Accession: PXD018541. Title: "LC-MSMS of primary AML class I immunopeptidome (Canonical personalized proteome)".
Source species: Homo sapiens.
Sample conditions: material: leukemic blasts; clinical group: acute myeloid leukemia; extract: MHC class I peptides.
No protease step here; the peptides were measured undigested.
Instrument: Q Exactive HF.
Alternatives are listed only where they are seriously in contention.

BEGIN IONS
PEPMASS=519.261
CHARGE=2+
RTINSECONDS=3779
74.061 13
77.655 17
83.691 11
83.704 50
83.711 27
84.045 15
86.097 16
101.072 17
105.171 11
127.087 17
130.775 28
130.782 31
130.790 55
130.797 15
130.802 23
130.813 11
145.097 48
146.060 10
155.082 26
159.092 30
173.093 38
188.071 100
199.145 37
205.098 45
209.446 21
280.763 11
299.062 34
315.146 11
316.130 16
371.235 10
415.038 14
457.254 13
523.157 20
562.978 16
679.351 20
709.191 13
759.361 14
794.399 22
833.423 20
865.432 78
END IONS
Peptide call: ATAGRFTQW
Est. probability: 99%
Modifications: none; Matched intensity: 38%; Bond coverage: 4 of 8; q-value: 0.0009; Species: Homo sapiens
Explained peaks:
74.061 T immonium
84.045 Q-NH3 immonium
101.072 Q immonium
145.097 a2+
155.082 b2-H2O+
159.092 W immonium
173.093 b2+
205.098 y1+
315.146 y2-H2O+
316.130 y2-NH3+
457.254 b5+
794.399 y6+
833.423 b8+
865.432 y7+